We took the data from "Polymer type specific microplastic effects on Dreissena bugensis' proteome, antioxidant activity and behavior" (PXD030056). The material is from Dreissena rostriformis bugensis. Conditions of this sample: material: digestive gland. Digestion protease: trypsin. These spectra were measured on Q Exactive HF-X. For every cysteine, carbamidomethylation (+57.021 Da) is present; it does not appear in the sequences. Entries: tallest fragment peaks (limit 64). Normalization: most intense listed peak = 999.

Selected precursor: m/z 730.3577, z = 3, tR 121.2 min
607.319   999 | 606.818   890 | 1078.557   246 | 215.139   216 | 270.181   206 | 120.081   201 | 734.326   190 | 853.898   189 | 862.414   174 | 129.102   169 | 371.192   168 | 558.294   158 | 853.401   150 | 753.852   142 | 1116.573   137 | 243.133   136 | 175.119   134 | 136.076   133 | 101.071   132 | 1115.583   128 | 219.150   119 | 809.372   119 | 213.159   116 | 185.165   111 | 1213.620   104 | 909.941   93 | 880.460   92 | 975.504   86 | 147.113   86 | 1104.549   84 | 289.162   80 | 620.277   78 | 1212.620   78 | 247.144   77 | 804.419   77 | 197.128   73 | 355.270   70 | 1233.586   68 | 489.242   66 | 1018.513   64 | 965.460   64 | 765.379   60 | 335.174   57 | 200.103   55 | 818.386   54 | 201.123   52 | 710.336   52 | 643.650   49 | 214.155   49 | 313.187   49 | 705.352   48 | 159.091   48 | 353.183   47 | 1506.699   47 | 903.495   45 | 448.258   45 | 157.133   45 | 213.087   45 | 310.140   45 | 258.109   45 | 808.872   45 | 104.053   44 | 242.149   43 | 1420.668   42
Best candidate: LEQLAQSWEELKNMAENR
How sure: 0.99
Measured neutral mass: 2188.051 Da
Explained peaks: 101.071 [Q immonium] | 104.053 [M immonium] | 159.091 [W immonium] | 175.119 [y1] | 215.139 [a2] | 243.133 [b2] | 289.162 [y2] | 313.187 [internal-QLA] | 353.183 [b3-H2O] | 371.192 [b3] | 489.242 [y4] | 620.277 [y5] | 710.336 [y11^2+] | 734.326 [y6] | 753.852 [y12^2+] | 808.872 [y13-H2O^2+] | 809.372 [y13-NH3^2+] | 853.401 [y14^2+] | 853.898 [y14^2+ isotope] | 862.414 [y7] | 909.941 [y15^2+] | 965.460 [y16-NH3^2+] | 975.504 [y8] | 1104.549 [y9] | 1233.586 [y10] | 1506.699 [y12]